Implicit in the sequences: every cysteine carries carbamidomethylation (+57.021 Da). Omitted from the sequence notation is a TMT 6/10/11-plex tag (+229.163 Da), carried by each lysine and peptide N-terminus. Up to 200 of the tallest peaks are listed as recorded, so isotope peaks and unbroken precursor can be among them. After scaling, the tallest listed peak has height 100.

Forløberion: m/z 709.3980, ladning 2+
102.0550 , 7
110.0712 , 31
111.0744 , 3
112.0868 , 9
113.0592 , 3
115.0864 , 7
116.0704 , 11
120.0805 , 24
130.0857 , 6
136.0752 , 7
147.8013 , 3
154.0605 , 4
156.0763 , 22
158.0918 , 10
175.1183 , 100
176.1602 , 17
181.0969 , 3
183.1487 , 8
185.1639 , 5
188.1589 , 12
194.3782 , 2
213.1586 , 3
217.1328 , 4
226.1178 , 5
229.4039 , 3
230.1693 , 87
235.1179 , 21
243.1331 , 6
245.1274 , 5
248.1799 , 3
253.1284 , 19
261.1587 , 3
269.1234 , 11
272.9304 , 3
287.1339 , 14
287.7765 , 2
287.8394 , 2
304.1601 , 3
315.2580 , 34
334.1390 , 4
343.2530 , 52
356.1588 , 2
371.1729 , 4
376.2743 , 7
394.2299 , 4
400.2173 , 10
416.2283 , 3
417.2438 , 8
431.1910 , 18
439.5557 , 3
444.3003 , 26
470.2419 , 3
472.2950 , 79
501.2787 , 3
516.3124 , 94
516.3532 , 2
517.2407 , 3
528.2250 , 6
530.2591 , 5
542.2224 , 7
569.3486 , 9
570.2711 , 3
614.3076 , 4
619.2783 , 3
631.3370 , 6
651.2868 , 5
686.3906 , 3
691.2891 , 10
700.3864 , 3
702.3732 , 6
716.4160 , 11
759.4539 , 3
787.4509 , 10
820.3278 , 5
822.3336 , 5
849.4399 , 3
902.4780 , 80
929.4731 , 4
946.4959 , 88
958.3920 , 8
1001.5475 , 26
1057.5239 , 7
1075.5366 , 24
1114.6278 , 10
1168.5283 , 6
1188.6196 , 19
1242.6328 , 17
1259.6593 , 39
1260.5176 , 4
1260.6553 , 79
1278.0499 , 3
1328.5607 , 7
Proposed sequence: LEPFADVLER
Chance of being right: 99%
Competing matches: none close
Modifications: only the fixed ones | Elemental formula: C62[13C]4H105N14[15N]O19 | Calculated monoisotopic mass: 1416.7816 Da | Precursor error: -0.1 ppm | Bonds covered: 9 of 9 | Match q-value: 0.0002 | Source protein: DNA mismatch repair protein MSH2 (NEMVEDRAFT_v1g188431, A7SD83) | Residues: 271-280 | Taxon: Nematostella vectensis | Measured neutral mass: 1416.781 Da | Residues whose order the peaks leave open: none
Ion assignments: y1 = 175.1183; y4 = 516.3124; y8 = 946.4959; tag ion = 230.1693; b6 = 902.4780; b2 = 472.2950; b1 = 343.2530; a1 = 315.2580; a2 = 444.3003; b7 = 1001.5475; y9 = 1075.5366; immonium F = 120.0805; int. PFAD = 431.1910; y2-NH3 = 287.1339; b4 = 716.4160; y1-NH3 = 158.0918; y3-NH3 = 400.2173; b8 = 1114.6278; b5 = 787.4509; immonium R-NH3 = 112.0868; b3 = 569.3486; y3 = 417.2438; immonium E = 102.0550; y9-H2O = 1057.5239; y5 = 631.3370; int. LE = 243.1331; y6 = 702.3732; int. PFADV = 530.2591; int. VL-CO = 185.1639; int. PF = 245.1274; int. PF-CO = 217.1328; y8-NH3 = 929.4731; int. FAD = 334.1390; y5-NH3 = 614.3076; prec-H2O++ = 700.3864; int. VL = 213.1586; y7 = 849.4399; a5 = 759.4539; y2 = 304.1601

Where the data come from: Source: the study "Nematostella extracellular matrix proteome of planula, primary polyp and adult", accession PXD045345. Source organism: Nematostella vectensis. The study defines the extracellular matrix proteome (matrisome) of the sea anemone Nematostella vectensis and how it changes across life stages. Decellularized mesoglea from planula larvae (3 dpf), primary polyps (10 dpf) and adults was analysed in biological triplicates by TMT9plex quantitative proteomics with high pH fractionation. Recorded for this sample: material: decellularized mesoglea (extracellular matrix). The protein sample was treated with trypsin for digestion. Acquisition was done on Q Exactive.